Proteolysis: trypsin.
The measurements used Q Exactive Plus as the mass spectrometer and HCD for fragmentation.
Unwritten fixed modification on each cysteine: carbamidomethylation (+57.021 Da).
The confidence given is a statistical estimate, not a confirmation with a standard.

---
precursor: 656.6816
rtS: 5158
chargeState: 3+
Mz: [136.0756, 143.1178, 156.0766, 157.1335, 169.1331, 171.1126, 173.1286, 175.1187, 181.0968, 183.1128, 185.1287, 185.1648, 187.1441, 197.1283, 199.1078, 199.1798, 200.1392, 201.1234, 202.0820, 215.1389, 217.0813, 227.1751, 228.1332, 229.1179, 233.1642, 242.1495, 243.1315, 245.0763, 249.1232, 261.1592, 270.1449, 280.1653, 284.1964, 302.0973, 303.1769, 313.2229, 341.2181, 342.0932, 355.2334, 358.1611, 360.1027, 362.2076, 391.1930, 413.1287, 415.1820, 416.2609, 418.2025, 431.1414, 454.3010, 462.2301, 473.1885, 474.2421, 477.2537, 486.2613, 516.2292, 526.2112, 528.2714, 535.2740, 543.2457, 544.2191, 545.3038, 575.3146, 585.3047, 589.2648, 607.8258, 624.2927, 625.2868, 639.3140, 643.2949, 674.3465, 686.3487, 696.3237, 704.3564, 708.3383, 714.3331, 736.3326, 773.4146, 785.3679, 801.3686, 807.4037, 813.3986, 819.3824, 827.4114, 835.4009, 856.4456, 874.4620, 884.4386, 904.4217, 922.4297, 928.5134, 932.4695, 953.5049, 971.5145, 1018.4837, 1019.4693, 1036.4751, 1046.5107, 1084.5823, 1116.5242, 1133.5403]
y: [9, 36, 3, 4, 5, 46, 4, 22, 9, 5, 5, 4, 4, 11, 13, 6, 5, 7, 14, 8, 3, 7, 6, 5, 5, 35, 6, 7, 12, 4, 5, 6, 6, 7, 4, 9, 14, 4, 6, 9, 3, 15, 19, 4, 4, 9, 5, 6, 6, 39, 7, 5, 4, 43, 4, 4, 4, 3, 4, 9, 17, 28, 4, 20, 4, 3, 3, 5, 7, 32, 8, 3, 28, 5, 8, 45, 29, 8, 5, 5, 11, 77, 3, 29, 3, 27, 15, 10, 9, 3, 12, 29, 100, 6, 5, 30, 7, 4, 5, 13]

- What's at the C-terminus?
  R (arginine).

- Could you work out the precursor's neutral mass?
  The neutral mass is 1967.023 Da, from (m/z − 1.00728) × 3.

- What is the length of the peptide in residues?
  Its length is 18 residues.

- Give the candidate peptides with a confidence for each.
  AVAVLEDDALPTVEEIQR [high]

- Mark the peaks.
  a2 (143.1178); b2 (171.1126); y1 (175.1187); b3 (242.1495); int AVL (284.1964); int DDA (302.0973); y2 (303.1769); a4 (313.2229); b4 (341.2181); int EDD-H2O (342.0932); int LED (358.1611); int EDD (360.1027); int DDAL (415.1820); y3 (416.2609); int EDDA (431.1414); b5 (454.3010); int LEDD (473.1885); y8-H2O++ (477.2537); y8++ (486.2613); y4-NH3 (528.2714); y4 (545.3038); y5 (674.3465); y6 (773.4146); b8 (813.3986); y7-H2O (856.4456); y7 (874.4620); b9 (884.4386); y8-H2O (953.5049); y8 (971.5145)